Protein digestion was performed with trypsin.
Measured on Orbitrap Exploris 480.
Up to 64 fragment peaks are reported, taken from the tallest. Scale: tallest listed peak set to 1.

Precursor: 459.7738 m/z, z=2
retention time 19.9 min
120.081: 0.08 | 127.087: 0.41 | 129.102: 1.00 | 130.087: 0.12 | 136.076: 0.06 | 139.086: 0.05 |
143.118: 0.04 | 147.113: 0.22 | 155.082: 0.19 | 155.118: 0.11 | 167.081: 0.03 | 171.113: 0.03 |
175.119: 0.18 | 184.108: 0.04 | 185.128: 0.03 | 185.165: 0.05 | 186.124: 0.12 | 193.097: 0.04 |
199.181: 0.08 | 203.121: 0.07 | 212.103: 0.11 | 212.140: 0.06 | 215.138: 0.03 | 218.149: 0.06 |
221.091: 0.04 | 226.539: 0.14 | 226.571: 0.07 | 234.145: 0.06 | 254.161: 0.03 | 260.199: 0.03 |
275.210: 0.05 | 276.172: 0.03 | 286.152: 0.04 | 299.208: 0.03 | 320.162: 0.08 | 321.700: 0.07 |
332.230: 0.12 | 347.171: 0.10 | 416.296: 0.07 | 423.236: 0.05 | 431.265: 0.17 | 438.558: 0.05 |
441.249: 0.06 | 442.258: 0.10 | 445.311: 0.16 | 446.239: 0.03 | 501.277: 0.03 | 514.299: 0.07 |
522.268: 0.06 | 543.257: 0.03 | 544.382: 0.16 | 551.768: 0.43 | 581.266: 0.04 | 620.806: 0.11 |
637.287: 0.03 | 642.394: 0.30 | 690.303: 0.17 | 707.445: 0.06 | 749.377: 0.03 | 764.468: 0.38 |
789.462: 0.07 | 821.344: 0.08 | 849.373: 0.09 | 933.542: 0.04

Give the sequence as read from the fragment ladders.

Precursor at m/z 459.7738 and 2+, hence neutral mass 917.533 Da.

Starting from water plus a proton (19.018), the y series reads from the C-terminus:
y1 147.113: +128.095 = K
y2 275.210: +128.097 = K
y3 332.230: +57.020 = G
y4 445.311: +113.081 = L/I
y5 544.382: +99.071 = V
y6 707.445: +163.063 = Y
y7 764.468: +57.023 = G
Final y -> MH+: 154.07 = a mass that would fit G + P

b series (read from the N-terminus; start 1.007, a proton):
b2 155.082: +154.075 = a mass that would fit G + P
b3 212.103: +57.021 = G

These singly charged ions give only part of the sequence: <gap 154.075>GYVLGKK. Any L could be I.

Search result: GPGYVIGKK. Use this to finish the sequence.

- GP: calculated 154.074, observed 154.075
Whole peptide: calculated 917.533 Da, measured 917.533.

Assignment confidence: 99%
Annotated peaks: 147.113 y1 +K, 275.210 y2 +K, 332.230 y3 +G, 445.311 y4 +I, 544.382 y5 +V, 707.445 y6 +Y, 764.468 y7 +G, 431.265 y8^2 +P, 155.082 b2 +GP, 212.103 b3 +G, 129.102 y1-H2O, 130.087 y1-NH3, 127.087 a2, 184.108 a3, 299.208 IGK internal, 320.162 GYV internal, 136.076 Y immonium